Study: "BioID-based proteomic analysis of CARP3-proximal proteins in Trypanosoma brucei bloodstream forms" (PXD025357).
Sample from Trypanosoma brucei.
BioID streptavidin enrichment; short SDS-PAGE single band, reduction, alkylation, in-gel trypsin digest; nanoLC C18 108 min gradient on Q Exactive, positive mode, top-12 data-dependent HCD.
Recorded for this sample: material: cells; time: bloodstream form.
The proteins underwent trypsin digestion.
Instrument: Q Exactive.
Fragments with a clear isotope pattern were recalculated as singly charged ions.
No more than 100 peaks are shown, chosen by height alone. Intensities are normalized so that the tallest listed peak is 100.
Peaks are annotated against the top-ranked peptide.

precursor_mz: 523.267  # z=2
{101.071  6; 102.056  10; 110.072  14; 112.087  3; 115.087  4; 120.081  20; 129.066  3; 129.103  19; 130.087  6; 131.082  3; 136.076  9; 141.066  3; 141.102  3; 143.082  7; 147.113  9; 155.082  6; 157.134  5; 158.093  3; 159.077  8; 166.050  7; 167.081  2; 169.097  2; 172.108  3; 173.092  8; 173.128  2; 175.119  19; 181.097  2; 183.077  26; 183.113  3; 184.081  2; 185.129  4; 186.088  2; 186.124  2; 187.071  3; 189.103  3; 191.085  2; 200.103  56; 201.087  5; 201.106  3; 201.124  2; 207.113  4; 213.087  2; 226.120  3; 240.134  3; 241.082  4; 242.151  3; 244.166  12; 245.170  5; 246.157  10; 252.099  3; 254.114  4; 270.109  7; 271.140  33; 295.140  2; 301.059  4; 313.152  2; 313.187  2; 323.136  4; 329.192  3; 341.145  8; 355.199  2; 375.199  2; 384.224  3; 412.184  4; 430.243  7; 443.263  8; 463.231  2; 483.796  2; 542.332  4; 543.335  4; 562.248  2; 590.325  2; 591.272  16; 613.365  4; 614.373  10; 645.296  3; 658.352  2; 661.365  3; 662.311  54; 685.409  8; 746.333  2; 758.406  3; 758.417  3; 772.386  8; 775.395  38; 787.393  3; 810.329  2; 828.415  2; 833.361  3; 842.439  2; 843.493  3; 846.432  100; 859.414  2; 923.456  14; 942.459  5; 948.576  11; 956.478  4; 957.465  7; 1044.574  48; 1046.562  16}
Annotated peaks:
y1: 175.119
y2: 246.157
y3: 375.199
y5: 591.272
y6: 662.311
y7: 775.395
y8: 846.432
b2: 200.103
b3: 271.140
b4: 384.224
y1-NH3: 158.093
y8-H2O: 828.415
y9-H2O: 956.478
y9-NH3: 957.465
b2-NH3: 183.077
b3-NH3: 254.114
a2: 172.108
internal-AL-CO: 157.134
internal-AE-CO: 173.092
internal-AL: 185.129
internal-AE: 201.087
internal-QAL: 313.187
imm. Q: 101.071
imm. E: 102.056
imm. R-NH3: 112.087
b2-NH3 13C: 184.081
b2 13C: 201.106
Candidates:
1. AQALAESEAR (confidence 0.99)
Calculated mass: 1044.5200 Da
Explained intensity: 51%
Measured neutral mass: 1044.519 Da
Order taken from the database: A1-Q2, E6-S7